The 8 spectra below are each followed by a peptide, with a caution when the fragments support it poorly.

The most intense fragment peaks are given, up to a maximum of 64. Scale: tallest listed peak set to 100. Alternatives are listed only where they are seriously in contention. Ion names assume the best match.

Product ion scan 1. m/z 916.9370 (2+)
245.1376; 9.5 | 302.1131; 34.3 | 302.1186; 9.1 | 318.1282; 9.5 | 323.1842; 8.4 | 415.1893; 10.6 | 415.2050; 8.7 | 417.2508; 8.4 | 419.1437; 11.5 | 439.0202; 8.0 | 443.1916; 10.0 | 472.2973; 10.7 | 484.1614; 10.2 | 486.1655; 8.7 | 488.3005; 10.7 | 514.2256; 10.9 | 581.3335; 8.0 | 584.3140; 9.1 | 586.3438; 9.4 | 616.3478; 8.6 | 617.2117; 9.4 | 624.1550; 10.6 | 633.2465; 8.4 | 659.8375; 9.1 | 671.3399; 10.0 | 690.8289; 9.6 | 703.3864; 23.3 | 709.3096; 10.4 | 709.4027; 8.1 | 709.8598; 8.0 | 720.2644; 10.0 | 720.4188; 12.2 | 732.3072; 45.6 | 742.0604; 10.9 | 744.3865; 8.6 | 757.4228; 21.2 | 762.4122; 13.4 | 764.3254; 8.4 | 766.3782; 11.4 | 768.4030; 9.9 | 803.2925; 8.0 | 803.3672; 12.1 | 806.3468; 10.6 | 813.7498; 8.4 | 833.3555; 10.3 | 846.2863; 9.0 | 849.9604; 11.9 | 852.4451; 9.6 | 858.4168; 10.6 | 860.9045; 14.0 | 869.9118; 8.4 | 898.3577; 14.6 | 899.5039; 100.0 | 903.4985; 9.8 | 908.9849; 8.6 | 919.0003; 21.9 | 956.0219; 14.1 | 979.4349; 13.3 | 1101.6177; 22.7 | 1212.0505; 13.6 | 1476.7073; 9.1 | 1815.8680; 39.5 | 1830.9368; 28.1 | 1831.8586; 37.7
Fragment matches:
ion	m/z
b2	302.1131
internal DTTP	415.1893
b3	415.2050
y3	417.2508
internal DSDT	419.1437
y5	616.3478
y6	703.3864
y13++	709.8598
y14++	766.3782
b7	833.3555
y8	899.5039
y10	1101.6177
Ranking:
- DWIDSDTTPVSQALER: 90%
Formula: C78H121N21O30
Calculated mass: 1831.8588 Da
Explained intensity: 28%
Measured neutral mass: 1831.859 Da

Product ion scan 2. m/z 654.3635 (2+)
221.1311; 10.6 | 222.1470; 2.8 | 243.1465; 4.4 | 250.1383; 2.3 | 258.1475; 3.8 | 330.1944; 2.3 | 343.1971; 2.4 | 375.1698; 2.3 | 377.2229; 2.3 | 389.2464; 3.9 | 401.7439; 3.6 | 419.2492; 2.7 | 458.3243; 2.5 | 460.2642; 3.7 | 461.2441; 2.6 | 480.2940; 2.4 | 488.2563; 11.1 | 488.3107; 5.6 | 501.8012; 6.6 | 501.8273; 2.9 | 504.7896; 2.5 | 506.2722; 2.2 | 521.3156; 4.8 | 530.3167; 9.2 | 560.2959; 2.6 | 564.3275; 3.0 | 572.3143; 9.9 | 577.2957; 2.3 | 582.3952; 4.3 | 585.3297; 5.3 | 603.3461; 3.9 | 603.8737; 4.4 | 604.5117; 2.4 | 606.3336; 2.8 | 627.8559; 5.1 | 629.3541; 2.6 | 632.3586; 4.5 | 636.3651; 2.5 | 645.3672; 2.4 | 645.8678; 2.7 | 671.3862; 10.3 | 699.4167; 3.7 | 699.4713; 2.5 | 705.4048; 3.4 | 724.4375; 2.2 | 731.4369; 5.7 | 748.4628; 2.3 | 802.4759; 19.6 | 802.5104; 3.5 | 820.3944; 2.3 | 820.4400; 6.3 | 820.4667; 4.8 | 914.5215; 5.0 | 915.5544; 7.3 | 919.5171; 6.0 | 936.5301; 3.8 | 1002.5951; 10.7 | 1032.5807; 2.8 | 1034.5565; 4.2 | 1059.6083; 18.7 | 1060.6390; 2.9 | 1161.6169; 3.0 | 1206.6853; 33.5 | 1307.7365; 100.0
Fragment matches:
ion	m/z
a2	221.1311
y2-H2O	258.1475
b4-H2O	375.1698
y3	389.2464
y7++	401.7439
b5-H2O	488.2563
y4	488.3107
y9++	501.8012
b5	506.2722
y10-H2O++	521.3156
y10++	530.3167
b11-H2O++	572.3143
b6	577.2957
y5-H2O	585.3297
y5	603.3461
parent-H2O++	645.3672
parent-NH3++	645.8678
b7	705.4048
y6	731.4369
y7	802.4759
b8	820.4400
y8	915.5544
y9	1002.5951
b10	1032.5807
y10	1059.6083
b11	1161.6169
y11	1206.6853
parent	1307.7365
Ranking:
- TFGSLAKDVLEK: 99%
Formula: C59H98N14O19
Calculated mass: 1306.7133 Da
Explained intensity: 71%
Measured neutral mass: 1306.712 Da

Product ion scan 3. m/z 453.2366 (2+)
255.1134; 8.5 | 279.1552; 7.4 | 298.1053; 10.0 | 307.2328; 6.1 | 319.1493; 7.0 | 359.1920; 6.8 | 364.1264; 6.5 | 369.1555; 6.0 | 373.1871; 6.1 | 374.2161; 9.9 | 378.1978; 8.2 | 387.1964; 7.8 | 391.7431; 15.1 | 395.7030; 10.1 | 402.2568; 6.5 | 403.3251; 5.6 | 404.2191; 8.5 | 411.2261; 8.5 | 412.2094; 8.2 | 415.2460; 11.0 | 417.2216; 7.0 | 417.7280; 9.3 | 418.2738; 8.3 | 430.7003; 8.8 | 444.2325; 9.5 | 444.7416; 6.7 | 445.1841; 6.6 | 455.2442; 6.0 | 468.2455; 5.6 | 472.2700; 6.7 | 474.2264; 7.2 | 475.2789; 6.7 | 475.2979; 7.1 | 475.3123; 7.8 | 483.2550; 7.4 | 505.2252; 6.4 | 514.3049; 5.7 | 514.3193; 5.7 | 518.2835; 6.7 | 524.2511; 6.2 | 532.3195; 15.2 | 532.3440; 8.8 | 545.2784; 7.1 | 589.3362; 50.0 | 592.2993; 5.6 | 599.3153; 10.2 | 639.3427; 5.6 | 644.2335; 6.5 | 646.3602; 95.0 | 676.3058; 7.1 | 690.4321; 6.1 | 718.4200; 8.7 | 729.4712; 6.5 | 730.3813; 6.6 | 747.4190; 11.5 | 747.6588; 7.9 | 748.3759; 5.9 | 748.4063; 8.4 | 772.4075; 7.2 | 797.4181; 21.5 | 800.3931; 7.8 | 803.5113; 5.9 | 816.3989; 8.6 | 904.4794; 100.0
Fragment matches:
ion	m/z
y10++	417.7280
y4	418.2738
parent-H2O++	444.2325
y5	475.2789
y6-H2O	514.3049
y6	532.3195
y7	589.3362
y8	646.3602
y9-NH3	730.3813
y9	747.4190
Ranking:
- ASTGGGGASLK: 99%
Formula: C36H64N12O15
Calculated mass: 904.4614 Da
Explained intensity: 30%
Measured neutral mass: 904.459 Da

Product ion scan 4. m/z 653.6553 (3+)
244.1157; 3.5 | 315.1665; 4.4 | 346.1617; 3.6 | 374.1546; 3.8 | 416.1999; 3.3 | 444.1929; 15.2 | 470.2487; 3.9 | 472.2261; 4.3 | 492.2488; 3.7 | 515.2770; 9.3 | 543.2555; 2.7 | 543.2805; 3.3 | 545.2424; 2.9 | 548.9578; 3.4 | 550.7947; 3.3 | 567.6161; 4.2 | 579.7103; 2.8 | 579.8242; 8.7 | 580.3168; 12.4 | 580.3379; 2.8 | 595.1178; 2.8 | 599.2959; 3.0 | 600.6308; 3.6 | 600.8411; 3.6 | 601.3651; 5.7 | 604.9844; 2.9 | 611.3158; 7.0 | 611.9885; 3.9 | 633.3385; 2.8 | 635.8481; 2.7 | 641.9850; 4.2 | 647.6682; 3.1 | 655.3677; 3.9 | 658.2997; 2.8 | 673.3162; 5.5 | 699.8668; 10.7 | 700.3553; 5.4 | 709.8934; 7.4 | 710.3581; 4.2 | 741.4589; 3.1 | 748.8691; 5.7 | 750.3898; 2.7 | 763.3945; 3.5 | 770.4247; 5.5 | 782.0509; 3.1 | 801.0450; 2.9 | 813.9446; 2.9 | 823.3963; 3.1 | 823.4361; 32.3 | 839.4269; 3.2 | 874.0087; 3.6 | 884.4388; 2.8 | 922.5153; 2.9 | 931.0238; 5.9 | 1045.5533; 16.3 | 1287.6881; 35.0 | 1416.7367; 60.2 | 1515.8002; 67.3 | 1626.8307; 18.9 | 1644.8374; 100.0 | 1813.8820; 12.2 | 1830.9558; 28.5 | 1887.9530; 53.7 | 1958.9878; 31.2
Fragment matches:
ion	m/z
a4	416.1999
b4	444.1929
internal GWEV	472.2261
b5	543.2555
y10++	579.8242
parent-H2O+++	647.6682
y12-H2O++	699.8668
y12-NH3++	700.3553
b16-NH3++	884.4388
y9	1045.5533
y11	1287.6881
y12	1416.7367
y13	1515.8002
y14-H2O	1626.8307
y14	1644.8374
y15-NH3	1813.8820
y15	1830.9558
y16	1887.9530
parent	1958.9878
Ranking:
- AGWEVEELGIDKDGRER: 90%
Formula: C83H131N25O30
Calculated mass: 1957.9494 Da
Explained intensity: 69%
Measured neutral mass: 1957.944 Da

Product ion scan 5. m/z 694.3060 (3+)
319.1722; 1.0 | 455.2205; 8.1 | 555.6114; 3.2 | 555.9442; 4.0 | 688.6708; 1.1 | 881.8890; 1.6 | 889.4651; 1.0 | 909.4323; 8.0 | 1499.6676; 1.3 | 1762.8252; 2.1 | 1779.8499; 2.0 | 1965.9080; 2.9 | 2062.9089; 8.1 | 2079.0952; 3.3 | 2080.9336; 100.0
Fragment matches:
ion	m/z
y8++	455.2205
b15++	881.8890
y8	909.4323
y15-NH3	1762.8252
y15	1779.8499
y17	1965.9080
parent	2080.9336
Ranking:
- DADDARHYLDGRDFDGSR: 60%
- something unlisted: 40%
Measured neutral mass: 2079.896 Da

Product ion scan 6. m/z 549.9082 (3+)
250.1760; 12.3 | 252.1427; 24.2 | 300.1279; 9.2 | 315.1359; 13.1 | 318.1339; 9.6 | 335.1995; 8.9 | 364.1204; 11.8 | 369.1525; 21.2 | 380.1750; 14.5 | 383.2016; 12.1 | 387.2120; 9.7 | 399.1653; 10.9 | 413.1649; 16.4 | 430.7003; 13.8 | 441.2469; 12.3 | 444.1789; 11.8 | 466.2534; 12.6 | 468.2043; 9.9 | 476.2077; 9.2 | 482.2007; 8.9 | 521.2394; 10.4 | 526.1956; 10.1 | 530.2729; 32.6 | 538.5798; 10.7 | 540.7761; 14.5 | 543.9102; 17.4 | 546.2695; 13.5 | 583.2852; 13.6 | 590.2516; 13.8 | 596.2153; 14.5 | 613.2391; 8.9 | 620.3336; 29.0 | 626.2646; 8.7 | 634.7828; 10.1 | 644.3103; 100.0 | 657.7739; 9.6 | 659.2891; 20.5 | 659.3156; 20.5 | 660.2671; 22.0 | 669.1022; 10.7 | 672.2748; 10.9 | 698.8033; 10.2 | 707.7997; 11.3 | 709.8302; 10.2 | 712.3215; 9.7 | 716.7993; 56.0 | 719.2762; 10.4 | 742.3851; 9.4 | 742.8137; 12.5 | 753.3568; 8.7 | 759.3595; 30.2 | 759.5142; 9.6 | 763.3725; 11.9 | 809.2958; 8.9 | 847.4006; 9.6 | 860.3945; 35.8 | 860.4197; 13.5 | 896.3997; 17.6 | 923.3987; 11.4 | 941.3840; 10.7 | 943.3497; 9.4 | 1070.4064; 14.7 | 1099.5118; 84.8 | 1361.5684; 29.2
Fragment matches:
ion	m/z
b5-H2O	383.2016
parent-H2O+++	543.9102
y6	644.3103
b7	659.2891
y13-H2O++	672.2748
y14-H2O++	707.7997
y14++	716.7993
y13	1361.5684
Ranking:
- SKAGGEEETDDGHSTK: 90%
Formula: C64H102N20O31
Calculated mass: 1646.7020 Da
Explained intensity: 24%
Protein: Nucleolar protein 56 (At1g56110, A0A178WNA8)
Measured neutral mass: 1646.703 Da

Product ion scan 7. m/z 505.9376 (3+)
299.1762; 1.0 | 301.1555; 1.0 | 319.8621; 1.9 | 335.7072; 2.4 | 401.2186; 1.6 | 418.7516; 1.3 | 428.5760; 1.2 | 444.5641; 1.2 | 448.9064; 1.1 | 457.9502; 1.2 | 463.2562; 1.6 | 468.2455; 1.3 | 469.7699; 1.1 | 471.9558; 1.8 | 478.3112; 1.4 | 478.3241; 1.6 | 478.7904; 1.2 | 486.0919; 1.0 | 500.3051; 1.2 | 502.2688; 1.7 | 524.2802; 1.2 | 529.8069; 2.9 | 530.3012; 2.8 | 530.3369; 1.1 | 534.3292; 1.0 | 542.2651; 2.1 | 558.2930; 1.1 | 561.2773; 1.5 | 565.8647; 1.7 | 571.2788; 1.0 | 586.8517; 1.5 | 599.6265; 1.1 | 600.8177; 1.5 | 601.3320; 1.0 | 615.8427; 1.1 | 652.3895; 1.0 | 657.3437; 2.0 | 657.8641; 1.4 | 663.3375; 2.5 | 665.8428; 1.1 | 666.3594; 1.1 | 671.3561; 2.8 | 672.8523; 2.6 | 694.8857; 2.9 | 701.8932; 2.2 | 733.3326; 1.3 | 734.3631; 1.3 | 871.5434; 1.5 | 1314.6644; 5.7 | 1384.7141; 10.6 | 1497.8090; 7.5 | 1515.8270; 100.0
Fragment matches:
ion	m/z
b3	299.1762
y5++	335.7072
y3	401.2186
y7-NH3++	469.7699
b5	561.2773
y9-NH3++	600.8177
y5-H2O	652.3895
y10-H2O++	657.3437
y10++	666.3594
b11++	671.3561
y10-NH3	1314.6644
y11-H2O	1384.7141
parent	1515.8270
Ranking:
- LANFDRERIPER: 90%
Formula: C65H106N22O20
Calculated mass: 1514.7954 Da
Explained intensity: 67%
Measured neutral mass: 1514.791 Da

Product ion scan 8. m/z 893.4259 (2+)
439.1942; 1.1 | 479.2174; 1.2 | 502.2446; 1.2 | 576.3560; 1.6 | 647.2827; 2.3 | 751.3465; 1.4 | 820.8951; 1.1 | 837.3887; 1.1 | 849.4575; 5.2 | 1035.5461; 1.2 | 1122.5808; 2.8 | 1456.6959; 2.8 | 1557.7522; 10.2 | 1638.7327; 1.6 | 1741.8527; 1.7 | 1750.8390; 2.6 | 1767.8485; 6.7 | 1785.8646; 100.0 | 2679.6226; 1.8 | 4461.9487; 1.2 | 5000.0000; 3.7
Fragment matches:
ion	m/z
y5	576.3560
y8	849.4575
y13	1456.6959
y14	1557.7522
Ranking:
- LDTGNYSWGSEATTRK: 90%
Formula: C76H116N22O28
Calculated mass: 1784.8329 Da
Explained intensity: 13%
Protein: Small ribosomal subunit protein eS8z (RPS8A, Q93VG5)
Measured neutral mass: 1784.837 Da

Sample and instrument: This one is from Arabidopsis thaliana. Sample details: material: seedlings; time: 10 days; extract: anti-GFP immunoprecipitation. Digestion protease: trypsin. Mass spectrometer: timsTOF Pro. Fragmentation method: CID.